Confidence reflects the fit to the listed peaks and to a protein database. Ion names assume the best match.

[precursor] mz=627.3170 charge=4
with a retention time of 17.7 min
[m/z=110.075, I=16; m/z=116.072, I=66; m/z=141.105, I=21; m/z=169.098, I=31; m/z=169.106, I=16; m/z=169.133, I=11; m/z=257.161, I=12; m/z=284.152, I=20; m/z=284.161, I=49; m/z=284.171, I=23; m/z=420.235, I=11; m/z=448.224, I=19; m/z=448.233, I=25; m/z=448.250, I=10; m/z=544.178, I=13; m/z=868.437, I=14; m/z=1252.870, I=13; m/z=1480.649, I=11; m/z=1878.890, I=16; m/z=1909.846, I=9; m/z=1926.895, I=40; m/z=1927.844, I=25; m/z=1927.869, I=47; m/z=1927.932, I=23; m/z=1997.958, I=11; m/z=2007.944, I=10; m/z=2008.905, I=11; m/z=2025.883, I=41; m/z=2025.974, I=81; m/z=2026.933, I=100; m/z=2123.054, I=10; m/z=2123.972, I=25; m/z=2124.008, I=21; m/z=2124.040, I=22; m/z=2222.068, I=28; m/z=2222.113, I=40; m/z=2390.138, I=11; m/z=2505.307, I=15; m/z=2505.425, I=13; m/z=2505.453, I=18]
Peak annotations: 116.072: y1 | 284.161: y3 | 169.098: b2 | 448.233: b5 | 1927.869: b18 | 2026.933: b19 | 2124.008: b20 | 1909.846: b18-H2O | 141.105: a2 | 420.235: a5
Peptide call: APAAHPEGQLKFHPDTDDVPVPAP (90%)
Cleavages seen: 7 of 23 | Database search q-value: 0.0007 | Protein: Nucleobindin-1 (NUCB1, Q02818) | Protein positions: 411-434

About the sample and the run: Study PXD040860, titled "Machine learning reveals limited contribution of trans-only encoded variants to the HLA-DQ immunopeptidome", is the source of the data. Material from Homo sapiens was analysed. A protease was not used on the sample before the peptides were measured. Spectrometer: TripleTOF 5600.